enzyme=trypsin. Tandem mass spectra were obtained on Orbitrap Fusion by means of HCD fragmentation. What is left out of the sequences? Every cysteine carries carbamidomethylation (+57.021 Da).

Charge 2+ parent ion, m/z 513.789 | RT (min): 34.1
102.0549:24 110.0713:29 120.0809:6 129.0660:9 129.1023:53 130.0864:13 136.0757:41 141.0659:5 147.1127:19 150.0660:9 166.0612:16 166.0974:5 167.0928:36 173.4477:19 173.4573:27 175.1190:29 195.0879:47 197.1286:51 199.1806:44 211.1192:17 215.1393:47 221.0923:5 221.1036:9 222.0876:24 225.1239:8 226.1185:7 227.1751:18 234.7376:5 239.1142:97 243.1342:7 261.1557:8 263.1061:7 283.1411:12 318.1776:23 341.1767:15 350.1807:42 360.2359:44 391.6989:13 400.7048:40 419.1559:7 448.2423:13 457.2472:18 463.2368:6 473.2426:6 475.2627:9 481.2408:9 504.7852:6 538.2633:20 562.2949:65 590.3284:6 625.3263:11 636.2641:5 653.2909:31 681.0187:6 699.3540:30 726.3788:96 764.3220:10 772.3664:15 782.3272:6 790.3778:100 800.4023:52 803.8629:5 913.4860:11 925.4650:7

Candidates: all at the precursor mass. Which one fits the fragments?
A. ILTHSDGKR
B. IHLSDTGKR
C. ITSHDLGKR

The answer is A. The number of matched b and y ions is 11 for A, 4 for B and 5 for C.

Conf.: 0.99
Fragment annotation:
* 110.0713 = H immonium
* 175.1190 = y1
* 199.1806 = a2
* 227.1751 = b2
* 341.1767 = y6-H2O^2
* 350.1807 = y6^2
* 360.2359 = y3
* 391.6989 = y7-H2O^2
* 400.7048 = y7^2
* 448.2423 = y8-H2O^2
* 457.2472 = y8^2
* 475.2627 = y4
* 504.7852 = parent-H2O^2
* 562.2949 = y5
* 699.3540 = y6
* 800.4023 = y7
* 913.4860 = y8